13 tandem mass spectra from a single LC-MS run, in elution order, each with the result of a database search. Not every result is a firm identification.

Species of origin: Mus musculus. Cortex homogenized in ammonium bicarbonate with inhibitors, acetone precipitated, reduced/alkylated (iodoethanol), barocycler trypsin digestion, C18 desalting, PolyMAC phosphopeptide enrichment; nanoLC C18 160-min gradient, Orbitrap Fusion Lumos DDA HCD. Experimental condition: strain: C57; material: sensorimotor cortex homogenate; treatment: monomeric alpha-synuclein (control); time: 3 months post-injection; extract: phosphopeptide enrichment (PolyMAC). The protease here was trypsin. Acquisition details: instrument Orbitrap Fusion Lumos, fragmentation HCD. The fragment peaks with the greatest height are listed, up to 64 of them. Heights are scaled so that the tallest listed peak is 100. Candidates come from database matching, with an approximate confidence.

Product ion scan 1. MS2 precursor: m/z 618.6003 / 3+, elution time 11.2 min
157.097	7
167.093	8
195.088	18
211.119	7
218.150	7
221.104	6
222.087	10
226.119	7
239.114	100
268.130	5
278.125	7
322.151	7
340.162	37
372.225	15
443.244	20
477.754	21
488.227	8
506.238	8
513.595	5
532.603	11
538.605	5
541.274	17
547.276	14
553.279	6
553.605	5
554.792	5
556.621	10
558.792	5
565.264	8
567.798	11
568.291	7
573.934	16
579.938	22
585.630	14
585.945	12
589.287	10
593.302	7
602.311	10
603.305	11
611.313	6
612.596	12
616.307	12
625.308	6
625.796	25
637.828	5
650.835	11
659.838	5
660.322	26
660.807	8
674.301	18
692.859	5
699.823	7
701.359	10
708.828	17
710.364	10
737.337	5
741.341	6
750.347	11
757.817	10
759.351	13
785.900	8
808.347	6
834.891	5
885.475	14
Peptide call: THTPS[Phospho]PTS[Phospho]PKSNSPQK
Conf.: very likely, 85%
Monoisotopic mass: 1852.7758 Da | Precursor error: +1.8 ppm | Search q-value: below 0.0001 | Protein: Adenylyl cyclase-associated protein 2 (Cap2, Q9CYT6) | Position in protein: 304-319
Marked peaks: [(372.225, "y3"), (660.322, "y6"), (885.475, "y8"), (443.244, "y8^2"), (625.796, "y11^2"), (757.817, "y13^2"), (808.347, "y14^2"), (239.114, "b2"), (340.162, "b3"), (477.754, "y9-98^2"), (708.828, "y13-98^2"), (759.351, "y14-98^2"), (221.104, "b2-18"), (322.151, "b3-18"), (506.238, "b5-98"), (211.119, "a2"), (585.945, "parent-98^3"), (612.596, "parent-18^3"), (226.119, "int PQ"), (611.313, "int PKSNSP")]

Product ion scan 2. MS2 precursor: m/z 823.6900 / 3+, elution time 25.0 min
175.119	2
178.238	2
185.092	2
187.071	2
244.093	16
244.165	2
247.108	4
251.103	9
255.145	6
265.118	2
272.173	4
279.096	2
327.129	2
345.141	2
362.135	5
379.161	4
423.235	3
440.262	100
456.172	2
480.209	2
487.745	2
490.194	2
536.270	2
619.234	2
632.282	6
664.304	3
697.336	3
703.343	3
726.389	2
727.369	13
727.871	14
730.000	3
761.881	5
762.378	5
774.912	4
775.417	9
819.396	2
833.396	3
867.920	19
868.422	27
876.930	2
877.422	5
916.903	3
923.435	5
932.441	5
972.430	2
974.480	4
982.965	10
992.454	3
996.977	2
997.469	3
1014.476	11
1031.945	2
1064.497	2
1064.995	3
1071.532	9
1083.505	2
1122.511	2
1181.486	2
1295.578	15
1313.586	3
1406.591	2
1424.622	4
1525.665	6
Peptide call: GADYTEPDS[Phospho]PREPPGGAHDPAPR
Conf.: near certain, 99%
Monoisotopic mass: 2468.0394 Da | Precursor error: +3.6 ppm | Protein: Voltage-dependent P/Q-type calcium channel subunit alpha-1A (Cacna1a, P97445) | Position in protein: 2295-2317
Marked peaks: [(175.119, "y1"), (272.173, "y2"), (440.262, "y4"), (877.422, "y9"), (974.480, "y10"), (487.745, "y10^2"), (1071.532, "y11"), (536.270, "y11^2"), (727.369, "y14^2"), (916.903, "y17^2"), (1031.945, "y19^2"), (244.093, "b3"), (255.145, "y2-17"), (423.235, "y4-17"), (761.881, "y15-98^2"), (819.396, "y16-98^2"), (867.920, "y17-98^2"), (932.441, "y18-98^2"), (972.430, "y18-18^2"), (982.965, "y19-98^2"), (1064.497, "y20-98^2"), (490.194, "b5-18"), (619.234, "b6-18"), (187.071, "int AD"), (247.108, "int YT-18"), (251.103, "int DY-28"), (265.118, "int YT"), (279.096, "int DY"), (727.871, "y14^2 13C"), (762.378, "y15-98^2 13C"), (868.422, "y17-98^2 13C"), (1064.995, "y20-98^2 13C")]

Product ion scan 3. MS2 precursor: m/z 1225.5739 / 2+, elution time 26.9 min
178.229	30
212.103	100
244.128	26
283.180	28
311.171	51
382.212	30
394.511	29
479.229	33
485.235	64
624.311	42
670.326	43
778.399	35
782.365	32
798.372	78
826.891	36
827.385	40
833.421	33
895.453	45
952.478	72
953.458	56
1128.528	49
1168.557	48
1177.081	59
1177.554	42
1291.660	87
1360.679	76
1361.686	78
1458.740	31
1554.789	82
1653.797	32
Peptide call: SSPNVANQPPS[Phospho]PGGKGPYTSGTAAK
Conf.: very likely, 90%
Monoisotopic mass: 2449.1275 Da | Precursor error: +2.4 ppm | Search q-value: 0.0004 | Protein: Afadin (Afdn, Q9QZQ1) | Position in protein: 1172-1196
Marked peaks: [(895.453, "y9"), (952.478, "y10"), (1291.660, "y14"), (485.235, "b5"), (670.326, "b7"), (798.372, "b8"), (826.891, "b17^2"), (1360.679, "y15-98"), (1554.789, "b17-98"), (953.458, "b20-98^2"), (244.128, "a3"), (212.103, "int PN"), (311.171, "int PNV"), (382.212, "int PNVA"), (624.311, "int PNVANQ"), (827.385, "b17^2 13C"), (1361.686, "y15-98 13C")]

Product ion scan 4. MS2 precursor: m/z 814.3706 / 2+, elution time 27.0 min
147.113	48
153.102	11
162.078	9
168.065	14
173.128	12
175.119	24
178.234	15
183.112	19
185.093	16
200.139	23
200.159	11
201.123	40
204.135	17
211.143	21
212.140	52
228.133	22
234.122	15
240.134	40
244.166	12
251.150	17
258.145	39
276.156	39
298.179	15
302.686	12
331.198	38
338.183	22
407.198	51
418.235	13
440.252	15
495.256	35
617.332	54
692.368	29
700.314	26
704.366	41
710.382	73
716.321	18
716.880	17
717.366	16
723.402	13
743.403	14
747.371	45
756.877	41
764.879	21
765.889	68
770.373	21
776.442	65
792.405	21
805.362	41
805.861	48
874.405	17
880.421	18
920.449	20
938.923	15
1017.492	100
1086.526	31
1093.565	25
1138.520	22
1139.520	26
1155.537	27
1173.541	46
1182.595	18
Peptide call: EVKSS[Phospho]PSESPLMEK
Conf.: likely, 80%
Also possible: EVKS[Phospho]SPSESPLMEK, long shot, 20%
Positional isomers that this scan does not fully resolve.
Protein: Sodium-dependent phosphate transporter 1 (Slc20a1, Q61609) | Position in protein: 265-278
Marked peaks, taking the likeliest candidate: [(147.113, "y1"), (276.156, "y2"), (407.198, "y3"), (617.332, "y5"), (704.366, "y6"), (920.449, "y8"), (1017.492, "y9"), (700.314, "y12^2"), (258.145, "y2-18"), (1086.526, "y10-98"), (1173.541, "y11-98"), (201.123, "a2"), (805.362, "parent-18^2"), (805.861, "parent-17^2"), (298.179, "int SPL")]

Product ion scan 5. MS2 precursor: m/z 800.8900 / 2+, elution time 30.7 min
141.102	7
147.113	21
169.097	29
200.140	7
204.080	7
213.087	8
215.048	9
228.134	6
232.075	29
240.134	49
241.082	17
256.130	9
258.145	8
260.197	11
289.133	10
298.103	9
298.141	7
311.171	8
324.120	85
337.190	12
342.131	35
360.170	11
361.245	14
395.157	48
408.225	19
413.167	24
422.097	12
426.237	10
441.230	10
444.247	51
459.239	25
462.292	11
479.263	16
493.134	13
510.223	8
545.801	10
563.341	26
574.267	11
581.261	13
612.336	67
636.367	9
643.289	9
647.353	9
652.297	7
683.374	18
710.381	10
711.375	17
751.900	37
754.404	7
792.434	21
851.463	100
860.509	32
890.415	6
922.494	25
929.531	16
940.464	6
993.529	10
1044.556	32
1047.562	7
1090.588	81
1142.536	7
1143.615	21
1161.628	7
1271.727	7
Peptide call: AC[Carbamidomethyl]KVDS[Phospho]PTVTTTLK
Conf.: near certain, 99%
Monoisotopic mass: 1599.7579 Da | Precursor error: +4.7 ppm | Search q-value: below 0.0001 | Protein: Kinesin light chain 1 (Klc1, O88447) | Position in protein: 454-467
Marked peaks: [(147.113, "y1"), (260.197, "y2"), (361.245, "y3"), (462.292, "y4"), (563.341, "y5"), (860.509, "y8"), (1142.536, "y10"), (232.075, "b2"), (360.170, "b3"), (459.239, "b4"), (574.267, "b5"), (929.531, "y9-98"), (1044.556, "y10-98"), (1271.727, "y12-98"), (636.367, "y12-98^2"), (441.230, "b4-18"), (643.289, "b6-98"), (940.464, "b9-98"), (204.080, "a2"), (751.900, "parent-98^2")]

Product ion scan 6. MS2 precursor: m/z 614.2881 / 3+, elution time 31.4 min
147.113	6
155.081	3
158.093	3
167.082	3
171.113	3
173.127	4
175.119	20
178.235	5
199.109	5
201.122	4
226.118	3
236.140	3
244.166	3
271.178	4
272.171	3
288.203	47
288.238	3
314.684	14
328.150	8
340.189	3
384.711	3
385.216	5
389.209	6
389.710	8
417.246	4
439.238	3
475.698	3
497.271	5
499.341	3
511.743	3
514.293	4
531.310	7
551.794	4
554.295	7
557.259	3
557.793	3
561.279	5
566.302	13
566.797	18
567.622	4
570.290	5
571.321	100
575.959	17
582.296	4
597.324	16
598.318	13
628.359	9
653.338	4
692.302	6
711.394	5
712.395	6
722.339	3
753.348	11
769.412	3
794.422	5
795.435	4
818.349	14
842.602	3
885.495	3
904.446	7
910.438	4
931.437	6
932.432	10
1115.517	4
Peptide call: RQEMESGITT[Phospho]PPKMR
Conf.: likely, 80%
Also possible: RQEMESGIT[Phospho]TPPKMR, long shot, 10%
Positional isomers that this scan does not fully resolve.
Protein: Neurofibromin (Nf1, Q04690) | Position in protein: 2558-2572
Marked peaks, taking the likeliest candidate: [(175.119, "y1"), (531.310, "y4"), (628.359, "y5"), (314.684, "y5^2"), (910.438, "y7"), (818.349, "b7"), (931.437, "b8"), (158.093, "y1-17"), (711.394, "y6-98"), (1115.517, "b10-98")]

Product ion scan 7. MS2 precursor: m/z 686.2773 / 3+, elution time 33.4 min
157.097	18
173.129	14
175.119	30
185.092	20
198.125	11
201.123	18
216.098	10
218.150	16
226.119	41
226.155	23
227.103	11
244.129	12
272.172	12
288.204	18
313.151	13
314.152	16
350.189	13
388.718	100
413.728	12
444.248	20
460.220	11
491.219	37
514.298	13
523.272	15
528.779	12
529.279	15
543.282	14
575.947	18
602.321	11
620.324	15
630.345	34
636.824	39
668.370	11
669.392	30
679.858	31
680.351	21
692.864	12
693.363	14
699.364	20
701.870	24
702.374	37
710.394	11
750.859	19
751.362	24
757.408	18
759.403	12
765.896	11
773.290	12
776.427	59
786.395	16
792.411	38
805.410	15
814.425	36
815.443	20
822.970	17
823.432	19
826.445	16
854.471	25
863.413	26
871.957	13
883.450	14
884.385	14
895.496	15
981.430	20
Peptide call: KDS[Phospho]FSQESSPSS[Phospho]PSDLAK
Conf.: toss-up, 60%
Also possible: KDSFS[Phospho]QESSPSS[Phospho]PSDLAK, long shot, 25%; KDSFSQESS[Phospho]PSS[Phospho]PSDLAK, long shot, 10%; KDSFSQES[Phospho]SPSS[Phospho]PSDLAK, long shot, 5%
Positional isomers that this scan does not fully resolve.
Protein: Protein piccolo (Pclo, Q9QYX7) | Position in protein: 1330-1347
Marked peaks, taking the likeliest candidate: [(218.150, "y2"), (630.345, "y6"), (884.385, "y8"), (981.430, "y9"), (491.219, "y9^2"), (244.129, "b2"), (773.290, "b6"), (201.123, "y2-17"), (699.364, "y7-98"), (350.189, "y7-98^2"), (786.395, "y8-98"), (883.450, "y9-98"), (226.119, "b2-18"), (227.103, "b2-17"), (313.151, "b3-98"), (460.220, "b4-98")]

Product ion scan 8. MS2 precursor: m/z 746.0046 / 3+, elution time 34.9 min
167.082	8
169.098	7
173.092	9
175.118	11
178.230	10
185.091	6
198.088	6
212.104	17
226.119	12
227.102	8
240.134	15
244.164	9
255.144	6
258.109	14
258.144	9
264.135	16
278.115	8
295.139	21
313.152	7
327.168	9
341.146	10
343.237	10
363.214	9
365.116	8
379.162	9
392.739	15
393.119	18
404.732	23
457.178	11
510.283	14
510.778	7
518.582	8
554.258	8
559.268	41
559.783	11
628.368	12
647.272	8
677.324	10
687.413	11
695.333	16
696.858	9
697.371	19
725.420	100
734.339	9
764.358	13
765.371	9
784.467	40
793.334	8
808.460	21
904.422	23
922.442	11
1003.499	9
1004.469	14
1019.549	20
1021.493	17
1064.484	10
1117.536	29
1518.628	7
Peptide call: EKS[Phospho]PPDQSAVPNT[Phospho]PPSTPVK
Conf.: likely, 70%
Also possible: EKSPPDQS[Phospho]AVPNT[Phospho]PPSTPVK, long shot, 25%
Positional isomers that this scan does not fully resolve.
Protein: Alpha-adducin (Add1, Q9QYC0) | Position in protein: 598-617
Marked peaks, taking the likeliest candidate: [(343.237, "y3"), (628.368, "y6"), (725.420, "y7"), (363.214, "y7^2"), (1117.536, "y10"), (559.268, "y10^2"), (258.144, "b2"), (808.460, "y8-98"), (404.732, "y8-98^2"), (1019.549, "y10-98"), (510.283, "y10-98^2"), (240.134, "b2-18"), (327.168, "b3-98"), (764.358, "b7-98"), (1021.493, "b10-98"), (559.783, "b11-98^2"), (167.082, "int PS-18"), (185.091, "int PS"), (212.104, "int PN"), (341.146, "int PDQ"), (393.119, "int PNT[Phospho]")]

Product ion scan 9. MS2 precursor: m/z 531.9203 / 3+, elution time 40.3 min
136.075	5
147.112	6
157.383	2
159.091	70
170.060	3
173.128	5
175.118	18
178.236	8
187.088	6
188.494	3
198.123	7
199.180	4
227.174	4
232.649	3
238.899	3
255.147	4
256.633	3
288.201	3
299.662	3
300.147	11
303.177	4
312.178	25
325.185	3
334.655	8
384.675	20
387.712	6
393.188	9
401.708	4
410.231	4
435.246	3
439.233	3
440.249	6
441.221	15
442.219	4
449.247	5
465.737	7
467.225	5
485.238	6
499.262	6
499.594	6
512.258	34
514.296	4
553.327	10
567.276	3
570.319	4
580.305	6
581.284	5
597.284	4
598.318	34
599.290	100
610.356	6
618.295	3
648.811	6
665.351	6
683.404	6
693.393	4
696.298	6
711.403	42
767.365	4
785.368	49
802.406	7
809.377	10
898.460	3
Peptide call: T[Phospho]GSKELLWSAEHR
Conf.: likely, 65%
Also possible: TGS[Phospho]KELLWSAEHR, long shot, 35%
Positional isomers that this scan does not fully resolve.
Protein: PEX5-related protein (Pex5l, Q8C437) | Position in protein: 144-156
Marked peaks, taking the likeliest candidate: [(175.118, "y1"), (312.178, "y2"), (441.221, "y3"), (512.258, "y4"), (256.633, "y4^2"), (599.290, "y5"), (300.147, "y5^2"), (785.368, "y6"), (393.188, "y6^2"), (898.460, "y7"), (696.298, "b6"), (809.377, "b7"), (581.284, "y5-18"), (767.365, "y6-18"), (384.675, "y6-17^2"), (485.238, "b5-98"), (598.318, "b6-98"), (299.662, "b6-98^2"), (711.403, "b7-98"), (449.247, "b8-98^2"), (499.262, "parent-98^3"), (199.180, "int LL-28"), (227.174, "int LL"), (159.091, "imm. W"), (499.594, "parent-98^3 13C")]

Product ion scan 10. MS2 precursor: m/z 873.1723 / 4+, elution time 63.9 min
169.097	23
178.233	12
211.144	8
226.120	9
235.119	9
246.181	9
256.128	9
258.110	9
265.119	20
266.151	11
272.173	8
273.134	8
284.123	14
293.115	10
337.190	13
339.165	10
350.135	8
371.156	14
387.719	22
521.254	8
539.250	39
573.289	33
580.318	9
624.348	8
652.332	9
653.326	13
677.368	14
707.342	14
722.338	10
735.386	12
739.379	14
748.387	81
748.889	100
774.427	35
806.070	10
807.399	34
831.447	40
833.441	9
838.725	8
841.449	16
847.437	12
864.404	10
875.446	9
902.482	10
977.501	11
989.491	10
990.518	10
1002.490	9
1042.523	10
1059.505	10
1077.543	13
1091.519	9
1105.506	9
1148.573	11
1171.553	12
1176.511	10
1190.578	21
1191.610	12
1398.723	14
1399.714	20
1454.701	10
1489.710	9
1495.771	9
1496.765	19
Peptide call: EQVVT[Phospho]PPAASDIPADSPAPAPPGPTGSAGPPGPPGPR
Conf.: toss-up, 60%
Also possible: EQVVTPPAASDIPADS[Phospho]PAPAPPGPTGSAGPPGPPGPR, long shot, 20%; EQVVTPPAAS[Phospho]DIPADSPAPAPPGPTGSAGPPGPPGPR, long shot, 10%
Positional isomers that this scan does not fully resolve.
Protein: SH3-containing GRB2-like protein 3-interacting protein 1 (Sgip1, Q8VD37) | Position in protein: 331-367
Marked peaks, taking the likeliest candidate: [(272.173, "y2"), (580.318, "y6"), (677.368, "y7"), (774.427, "y8"), (387.719, "y8^2"), (831.447, "y9"), (902.482, "y10"), (1398.723, "y16"), (1495.771, "y17"), (748.387, "y17^2"), (258.110, "b2"), (739.379, "y17-18^2"), (339.165, "b3-18"), (875.446, "b9-98"), (1077.543, "b11-98"), (226.120, "int AGP"), (256.128, "int SPA"), (266.151, "int PPA"), (284.123, "int PAD"), (337.190, "int PPAA"), (371.156, "int PADS"), (539.250, "int PPAASD"), (748.889, "y17^2 13C"), (1399.714, "y16 13C")]

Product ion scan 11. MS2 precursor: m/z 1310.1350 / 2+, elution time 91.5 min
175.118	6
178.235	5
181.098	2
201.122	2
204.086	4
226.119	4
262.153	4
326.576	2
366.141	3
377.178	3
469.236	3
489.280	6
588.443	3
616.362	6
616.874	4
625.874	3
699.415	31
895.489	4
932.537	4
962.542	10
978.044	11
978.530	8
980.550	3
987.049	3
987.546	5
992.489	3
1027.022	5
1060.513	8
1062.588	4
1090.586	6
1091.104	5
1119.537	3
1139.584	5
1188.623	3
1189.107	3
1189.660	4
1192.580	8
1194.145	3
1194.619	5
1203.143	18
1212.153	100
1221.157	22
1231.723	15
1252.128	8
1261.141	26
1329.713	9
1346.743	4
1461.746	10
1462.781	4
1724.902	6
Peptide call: GSVGPAPS[Phospho]LSELDLRPPS[Phospho]PINLSR
Conf.: toss-up, 50%
Also possible: GSVGPAPSLS[Phospho]ELDLRPPS[Phospho]PINLSR, long shot, 35%
Positional isomers that this scan does not fully resolve.
Protein: Proline-rich transmembrane protein 3 (Prrt3, Q6PE13) | Position in protein: 782-805
Marked peaks, taking the likeliest candidate: [(175.118, "y1"), (262.153, "y2"), (489.280, "y4"), (699.415, "y6"), (1060.513, "y9"), (1329.713, "y11"), (469.236, "b6"), (962.542, "y9-98"), (1231.723, "y11-98"), (1346.743, "y12-98"), (1027.022, "y18-98^2"), (1139.584, "y21-98^2"), (1189.107, "y22-98^2"), (226.119, "b3-18"), (1192.580, "b13-98"), (1461.746, "b15-98"), (1261.141, "parent-98^2")]

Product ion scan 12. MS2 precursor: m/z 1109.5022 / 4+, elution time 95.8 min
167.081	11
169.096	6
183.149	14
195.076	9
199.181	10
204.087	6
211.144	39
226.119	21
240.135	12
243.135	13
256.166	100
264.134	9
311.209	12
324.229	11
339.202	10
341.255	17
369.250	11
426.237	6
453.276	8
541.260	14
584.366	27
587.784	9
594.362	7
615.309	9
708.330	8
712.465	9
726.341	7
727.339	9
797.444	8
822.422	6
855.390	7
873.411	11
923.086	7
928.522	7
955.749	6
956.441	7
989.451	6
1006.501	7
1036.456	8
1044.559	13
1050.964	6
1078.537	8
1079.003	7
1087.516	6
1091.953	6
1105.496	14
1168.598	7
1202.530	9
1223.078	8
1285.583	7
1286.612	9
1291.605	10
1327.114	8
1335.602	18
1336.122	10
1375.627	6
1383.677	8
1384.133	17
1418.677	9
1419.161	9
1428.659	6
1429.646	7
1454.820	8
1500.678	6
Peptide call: AALIPAGLSDGQFYS[Phospho]PPES[Phospho]EAGSEEEAEEKQESEKPLLEL
Conf.: long shot, 15%
Also possible: AALIPAGLS[Phospho]DGQFYS[Phospho]PPESEAGSEEEAEEKQESEKPLLEL, long shot, 15%; AALIPAGLS[Phospho]DGQFYSPPES[Phospho]EAGSEEEAEEKQESEKPLLEL, long shot, 10%
Positional isomers that this scan does not fully resolve.
Marked peaks, taking the likeliest candidate: [(584.366, "y5"), (712.465, "y6"), (928.522, "y8"), (1087.516, "y19^2"), (1335.602, "y23^2"), (1384.133, "y24^2"), (923.086, "y24^3"), (256.166, "b3"), (369.250, "b4"), (594.362, "b7"), (243.135, "y2-18"), (1168.598, "y10-17"), (1006.501, "y17-18^2"), (1078.537, "y19-18^2"), (1079.003, "y19-17^2"), (1286.612, "y23-98^2"), (341.255, "a4"), (226.119, "int PAG"), (324.229, "int LIP"), (339.202, "int IPAG"), (426.237, "int PAGLS"), (541.260, "int PAGLSD")]

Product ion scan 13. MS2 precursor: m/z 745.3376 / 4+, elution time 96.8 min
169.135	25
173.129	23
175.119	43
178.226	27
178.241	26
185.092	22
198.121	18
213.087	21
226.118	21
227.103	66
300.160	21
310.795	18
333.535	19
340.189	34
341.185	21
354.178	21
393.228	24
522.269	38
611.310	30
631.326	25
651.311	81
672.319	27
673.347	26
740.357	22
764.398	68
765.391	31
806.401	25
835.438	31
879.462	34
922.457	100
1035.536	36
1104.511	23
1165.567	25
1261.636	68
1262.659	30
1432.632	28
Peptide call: RLS[Phospho]LES[Phospho]EGANEGATAAPELSALEEAFR
Conf.: toss-up, 50%
Also possible: RLSLES[Phospho]EGANEGAT[Phospho]AAPELSALEEAFR, long shot, 20%; RLS[Phospho]LESEGANEGAT[Phospho]AAPELSALEEAFR, long shot, 15%
Positional isomers that this scan does not fully resolve.
Protein: Tubulin polymerization-promoting protein (Tppp, Q7TQD2) | Position in protein: 29-55
Marked peaks, taking the likeliest candidate: [(175.119, "y1"), (393.228, "y3"), (522.269, "y4"), (651.311, "y5"), (764.398, "y6"), (835.438, "y7"), (922.457, "y8"), (1035.536, "y9"), (1261.636, "y11"), (631.326, "y11^2"), (227.103, "int PE"), (340.189, "int PEL"), (341.185, "int TAAP")]